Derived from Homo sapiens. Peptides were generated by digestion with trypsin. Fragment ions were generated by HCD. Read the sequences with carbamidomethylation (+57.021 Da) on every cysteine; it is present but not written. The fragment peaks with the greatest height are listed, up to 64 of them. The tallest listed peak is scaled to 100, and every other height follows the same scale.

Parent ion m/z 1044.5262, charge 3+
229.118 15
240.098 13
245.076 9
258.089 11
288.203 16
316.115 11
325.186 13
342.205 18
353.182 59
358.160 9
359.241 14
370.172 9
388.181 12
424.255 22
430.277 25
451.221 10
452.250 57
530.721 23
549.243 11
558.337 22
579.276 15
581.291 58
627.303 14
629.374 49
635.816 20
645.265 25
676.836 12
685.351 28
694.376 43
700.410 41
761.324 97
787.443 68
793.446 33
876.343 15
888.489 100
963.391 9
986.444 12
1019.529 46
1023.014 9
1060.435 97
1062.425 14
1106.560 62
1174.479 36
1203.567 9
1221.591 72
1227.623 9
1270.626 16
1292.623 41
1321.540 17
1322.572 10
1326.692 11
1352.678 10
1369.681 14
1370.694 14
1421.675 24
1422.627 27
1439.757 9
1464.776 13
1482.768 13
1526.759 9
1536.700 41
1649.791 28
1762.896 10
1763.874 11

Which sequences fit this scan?
SDGKPCPPFK(+43.01)IVILDEADSMTSAAQAALR
Confidence: 99%
Lower-ranked matches: none

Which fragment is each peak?
288.20  y2+
359.24  y3+
430.28  y4+
558.34  y5+
629.37  y6+
700.41  y7+
787.44  y8+
888.49  y9+
1019.53  y10+
1106.56  y11+
1221.59  y12+
1292.62  y13+
1421.68  y14+
1536.70  y15+
1649.79  y16+
388.18  b4+
645.27  b6+
986.44  b9+
579.28  b10++
1270.63  b11+
635.82  b11++
1369.68  b12+
685.35  b12++
1482.77  b13+
1203.57  y12-H2O+
370.17  b4-H2O+
627.30  b11-NH3++
1352.68  b12-NH3+
676.84  b12-NH3++
1464.78  b13-H2O+
229.12  internal LD
245.08  internal DE
258.09  internal PC
316.12  internal DEA
342.21  internal ILD
358.16  internal LDE
1370.69  b12+ 13C